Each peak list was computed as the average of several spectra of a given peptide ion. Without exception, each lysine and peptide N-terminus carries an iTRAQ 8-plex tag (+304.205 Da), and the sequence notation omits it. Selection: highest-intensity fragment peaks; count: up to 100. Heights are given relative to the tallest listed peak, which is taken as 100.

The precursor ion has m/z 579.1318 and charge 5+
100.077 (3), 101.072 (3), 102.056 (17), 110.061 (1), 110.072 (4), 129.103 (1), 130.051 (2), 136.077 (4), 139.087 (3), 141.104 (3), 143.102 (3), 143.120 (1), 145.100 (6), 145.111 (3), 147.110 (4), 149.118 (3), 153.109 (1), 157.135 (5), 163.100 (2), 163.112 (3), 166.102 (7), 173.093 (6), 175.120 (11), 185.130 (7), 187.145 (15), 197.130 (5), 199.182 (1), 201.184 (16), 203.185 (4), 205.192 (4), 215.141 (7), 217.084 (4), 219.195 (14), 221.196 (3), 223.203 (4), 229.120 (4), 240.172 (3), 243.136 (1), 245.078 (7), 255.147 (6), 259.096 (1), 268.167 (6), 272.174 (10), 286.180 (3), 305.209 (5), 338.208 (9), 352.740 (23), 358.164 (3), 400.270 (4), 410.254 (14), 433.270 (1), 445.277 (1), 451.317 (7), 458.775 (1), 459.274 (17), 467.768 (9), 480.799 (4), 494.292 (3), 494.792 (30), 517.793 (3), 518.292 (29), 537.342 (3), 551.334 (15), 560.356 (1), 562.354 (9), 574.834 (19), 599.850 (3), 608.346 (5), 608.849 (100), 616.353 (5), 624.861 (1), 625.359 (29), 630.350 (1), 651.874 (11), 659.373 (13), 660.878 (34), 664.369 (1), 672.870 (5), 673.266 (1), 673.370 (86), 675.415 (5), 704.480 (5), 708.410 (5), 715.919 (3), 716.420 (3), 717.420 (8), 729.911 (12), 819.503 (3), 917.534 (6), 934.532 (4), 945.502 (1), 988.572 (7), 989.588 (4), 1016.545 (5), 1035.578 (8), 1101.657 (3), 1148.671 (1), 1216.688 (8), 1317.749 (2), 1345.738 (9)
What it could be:
* VRDIEALDELLATLTDDKPR - confident
PTMs: only the fixed ones; Molecular formula: C112[13C]14H215N33[15N]2O41; Theoretical neutral mass: 2890.6225 Da; Share of listed intensity explained: 79%; Protein match: 7-carboxy-7-deazaguanine synthase (queE, P64554); Order not fixed by the main ion series: V1-D3, I4-E5
Peak annotations:
  608.849 b8^2+
  673.370 b9^2+
  660.878 y9^2+
  494.792 b6^2+
  625.359 y8^2+
  518.292 y6^2+
  352.740 y3^2+
  574.834 y7^2+
  459.274 b5^2+
  102.056 immonium E
  551.334 b7^2+
  187.145 int(TL-28)
  410.254 y4^2+
  729.911 b10^2+
  651.874 y9-18^2+
  175.120 y1
  272.174 y2
  338.208 b3^2+
  467.768 y5^2+
  1345.738 b9
  717.420 y10^2+
  1035.578 y6
  1216.688 b8
  245.078 int(DE)
  185.130 int(AL)
  988.572 b6
  215.141 int(TL)
  145.100 int(AT-28)
  268.167 int(LAT-18)
  173.093 int(AT)
  917.534 b5
  255.147 y2-17
  157.135 int(AL-28)
  305.209 intact tag
  704.480 y3
  708.410 y10-18^2+
  675.415 b3
  616.353 y8-18^2+
  197.130 int(TL-18)
  229.120 int(DI)
  217.084 int(TD)
  934.532 y5
  989.588 b6 isotope
  358.164 int(DIE)
  819.503 y4
  1101.657 b7
  286.180 int(LAT)
  599.850 b8-18^2+
  1317.749 a9
  243.136 int(IE)
  1148.671 y7
  664.369 b9-18^2+

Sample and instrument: Sample from Escherichia coli. Fragmentation mode: HCD.